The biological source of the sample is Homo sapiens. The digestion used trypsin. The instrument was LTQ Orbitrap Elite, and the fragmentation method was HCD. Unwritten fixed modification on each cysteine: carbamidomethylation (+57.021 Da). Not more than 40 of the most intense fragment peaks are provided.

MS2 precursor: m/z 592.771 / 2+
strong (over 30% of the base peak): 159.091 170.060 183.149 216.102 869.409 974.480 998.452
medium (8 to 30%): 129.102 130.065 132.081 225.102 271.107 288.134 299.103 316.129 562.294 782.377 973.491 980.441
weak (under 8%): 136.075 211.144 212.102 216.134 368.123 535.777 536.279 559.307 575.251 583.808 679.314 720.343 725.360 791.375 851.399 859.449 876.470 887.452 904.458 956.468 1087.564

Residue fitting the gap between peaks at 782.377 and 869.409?
The observed gap, 87.032, agrees with the residue mass of serine (S), 87.032.

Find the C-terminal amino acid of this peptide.
Residue: threonine (T).

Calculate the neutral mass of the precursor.
Taking the proton mass 1.00728 off the m/z and then multiplying by 2 gives 1183.527 Da.

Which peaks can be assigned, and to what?
ion	m/z
imm(Y)	136.075
imm(W)	159.091
a2+	288.134
b2+	316.129
y5+	562.294
y6+	725.360
y7+	782.377
y8-H2O+	851.399
y8+	869.409
y9-H2O+	980.441
y9+	998.452

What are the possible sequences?
WESGYNTRAT
Certainty: 99%

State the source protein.
Lysozyme C (LYZ, P61626), residues 52 to 61.

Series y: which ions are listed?
y5, y6, y7, y8 and y9.